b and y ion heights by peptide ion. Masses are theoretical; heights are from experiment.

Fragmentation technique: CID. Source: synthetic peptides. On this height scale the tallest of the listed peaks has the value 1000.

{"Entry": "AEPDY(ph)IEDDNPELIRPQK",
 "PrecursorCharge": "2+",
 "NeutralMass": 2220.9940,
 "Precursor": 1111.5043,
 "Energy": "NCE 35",
 "mz": [372.224,528.325,605.333,641.409,656.196,754.493,769.280,783.910,883.536,898.323,905.425,925.896,962.938,974.422,980.589,1011.464,1013.350,1038.452,1075.986,1094.632,1128.377,1209.659,1242.420,1324.686,1339.473,1453.728,1468.515,1566.812,1581.599,1694.683,1850.784],
 "intensity": [70,260,10,130,50,180,100,30,30,100,240,20,470,30,450,1000,190,90,110,680,90,310,100,150,10,160,50,80,30,140,160],
 "ion": ["y3","y4","y10²⁺","y5","b5","y6","b6","y13²⁺","y7","b7","y14²⁺","b15²⁺","y15²⁺","b16²⁺","y8","y16²⁺","b8","b17²⁺","y17²⁺","y9","b9","y10","b10","y11","b11","y12","b12","y13","b13","b14","b15"]}

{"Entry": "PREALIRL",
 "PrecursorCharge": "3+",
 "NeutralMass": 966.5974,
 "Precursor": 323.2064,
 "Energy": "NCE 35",
 "mz": [132.102,192.106,201.147,227.624,254.161,257.689,284.166,288.203,340.708,383.204,401.287,418.759,435.780,454.241,514.371,567.325,585.408],
 "intensity": [20,70,70,280,70,90,200,220,20,60,1000,90,90,390,160,90,20],
 "ion": ["y1","b3²⁺","y3²⁺","b4²⁺","b2","y4²⁺","b5²⁺","y2","b6²⁺","b3","y3","b7²⁺","y7²⁺","b4","y4","b5","y5"]}

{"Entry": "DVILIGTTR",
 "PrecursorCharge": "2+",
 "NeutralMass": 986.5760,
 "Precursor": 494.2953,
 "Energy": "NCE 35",
 "mz": [175.119,215.103,274.164,276.167,328.187,377.214,387.248,434.236,436.782,441.271,547.320,554.355,611.376,660.404,712.424,773.488,813.472],
 "intensity": [125,156,31,78,250,156,141,1000,47,516,625,703,109,406,47,234,62],
 "ion": ["y1","b2","y5²⁺","y2","b3","y3","y7²⁺","y4","y8²⁺","b4","y5","b5","b6","y6","b7","y7","b8"]}

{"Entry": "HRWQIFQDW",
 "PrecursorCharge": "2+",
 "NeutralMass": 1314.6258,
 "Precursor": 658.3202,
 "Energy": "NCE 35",
 "mz": [205.097,294.167,320.124,361.198,434.732,448.183,480.247,498.762,556.275,595.251,608.305,708.335,721.389,836.394,868.458,996.516,1022.473,1111.543,1178.574],
 "intensity": [30,70,60,30,50,30,20,230,1000,90,120,30,260,10,150,90,40,40,20],
 "ion": ["y1","b2","y2","b5²⁺","b6²⁺","y3","b3","b7²⁺","b8²⁺","y4","b4","y5","b5","y6","b6","b7","y7","b8","y8"]}

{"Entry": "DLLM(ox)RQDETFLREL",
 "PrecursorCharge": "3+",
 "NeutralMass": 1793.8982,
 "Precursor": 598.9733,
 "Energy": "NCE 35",
 "mz": [229.118,261.145,265.668,339.203,342.202,387.202,389.727,417.246,444.716,454.248,489.238,509.237,511.761,530.330,559.761,575.791,633.295,645.339,653.841,677.398,689.837,727.359,767.888,773.397,778.446,783.901,832.409,840.443,888.424,907.488,1017.467,1022.515,1118.515],
 "intensity": [130,30,10,190,120,90,60,280,180,110,100,510,140,740,660,190,440,60,190,540,120,510,190,60,360,1000,540,110,40,70,70,50,70],
 "ion": ["b2","y2","y4²⁺","y5²⁺","b3","b6²⁺","y6²⁺","y3","b7²⁺","y7²⁺","b4","b8²⁺","y8²⁺","y4","b9²⁺","y9²⁺","b10²⁺","b5","y10²⁺","y5","b11²⁺","y11²⁺","b12²⁺","b6","y6","y12²⁺","b13²⁺","y13²⁺","b7","y7","b8","y8","b9"]}

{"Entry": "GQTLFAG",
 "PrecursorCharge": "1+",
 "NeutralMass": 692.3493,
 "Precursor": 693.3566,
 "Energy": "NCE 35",
 "mz": [287.135,294.145,400.219,407.229,508.277,547.287,618.325],
 "intensity": [20,10,110,40,100,630,1000],
 "ion": ["b3","y3","b4","y4","y5","b5","b6"]}

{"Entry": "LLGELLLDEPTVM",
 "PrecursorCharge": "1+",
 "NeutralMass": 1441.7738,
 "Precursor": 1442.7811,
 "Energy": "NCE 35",
 "mz": [447.227,526.324,576.270,639.408,752.492,804.381,867.519,917.465,996.561,1030.549,1093.614,1159.592,1194.662,1216.613,1293.730],
 "intensity": [10,40,20,110,150,50,150,50,510,30,30,10,80,60,1000],
 "ion": ["y4","b5","y5","b6","b7","y7","b8","y8","b9","y9","b10","y10","b11","y11","b12"]}

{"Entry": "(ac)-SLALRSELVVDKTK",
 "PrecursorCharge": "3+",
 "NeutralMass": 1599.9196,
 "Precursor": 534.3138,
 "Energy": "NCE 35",
 "mz": [188.631,243.134,246.145,248.160,295.679,314.171,335.698,345.213,376.255,400.219,401.755,427.255,456.761,466.277,491.282,506.295,509.793,555.830,583.356,587.843,590.351,613.343,644.385,670.388,677.390,679.904,689.419,727.914,736.446,799.431,802.503,912.515,1011.583,1225.679],
 "intensity": [20,80,10,40,100,110,40,130,110,50,90,60,60,10,700,190,60,20,70,110,670,40,660,110,20,1000,300,110,220,350,90,350,90,10],
 "ion": ["y3²⁺","b2","y4²⁺","y2","y5²⁺","b3","b6²⁺","y6²⁺","y3","b7²⁺","y7²⁺","b4","b8²⁺","y8²⁺","y4","b9²⁺","y9²⁺","b10²⁺","b5","y10²⁺","y5","b11²⁺","y11²⁺","b6","b12²⁺","y12²⁺","y6","b13²⁺","y13²⁺","b7","y7","b8","b9","b11"]}

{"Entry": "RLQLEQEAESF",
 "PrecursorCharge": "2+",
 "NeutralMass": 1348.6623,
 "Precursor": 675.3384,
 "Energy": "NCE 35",
 "mz": [253.118,270.192,382.161,398.251,449.243,453.198,484.762,511.335,549.283,582.241,592.799,640.378,710.299,768.436,839.342,897.479,952.426,968.516,1080.484,1097.559,1184.591],
 "intensity": [260,40,40,50,30,40,90,80,420,70,1000,130,70,130,40,150,20,210,10,540,30],
 "ion": ["y2","b2","y3","b3","b7²⁺","y4","b8²⁺","b4","b9²⁺","y5","b10²⁺","b5","y6","b6","y7","b7","y8","b8","y9","b9","b10"]}